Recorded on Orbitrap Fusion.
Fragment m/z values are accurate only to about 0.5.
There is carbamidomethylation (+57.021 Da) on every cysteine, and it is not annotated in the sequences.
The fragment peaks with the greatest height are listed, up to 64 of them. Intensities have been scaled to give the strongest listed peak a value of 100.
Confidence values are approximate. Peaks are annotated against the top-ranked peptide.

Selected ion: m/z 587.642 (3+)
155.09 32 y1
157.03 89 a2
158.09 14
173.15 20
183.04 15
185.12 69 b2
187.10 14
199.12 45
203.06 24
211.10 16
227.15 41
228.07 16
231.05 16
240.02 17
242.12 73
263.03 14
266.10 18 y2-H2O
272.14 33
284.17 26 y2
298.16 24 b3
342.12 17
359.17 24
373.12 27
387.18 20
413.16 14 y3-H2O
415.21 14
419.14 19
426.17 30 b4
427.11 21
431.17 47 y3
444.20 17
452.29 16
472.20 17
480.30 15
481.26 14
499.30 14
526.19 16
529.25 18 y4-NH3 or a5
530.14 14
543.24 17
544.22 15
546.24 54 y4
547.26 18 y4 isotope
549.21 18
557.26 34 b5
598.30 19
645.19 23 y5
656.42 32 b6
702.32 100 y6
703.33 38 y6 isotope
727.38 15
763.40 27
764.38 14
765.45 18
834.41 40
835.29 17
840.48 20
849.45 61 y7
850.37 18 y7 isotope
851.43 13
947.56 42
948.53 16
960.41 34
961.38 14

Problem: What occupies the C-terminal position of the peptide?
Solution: K = lysine.

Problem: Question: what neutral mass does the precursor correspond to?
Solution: The m/z less the proton mass (1.00728), all multiplied by 3, is 1759.904 Da.

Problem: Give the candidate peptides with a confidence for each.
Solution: ALLQMVQQFGVDFEK(+8)
Conf.: secure, 99%

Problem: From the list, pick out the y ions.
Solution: y1, y2, y3, y4, y5, y6 and y7.

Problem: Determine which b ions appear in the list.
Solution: b2, b3, b4, b5 and b6.

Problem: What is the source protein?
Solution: Dynamin-2 (DNM2, P50570), residues 328 to 342.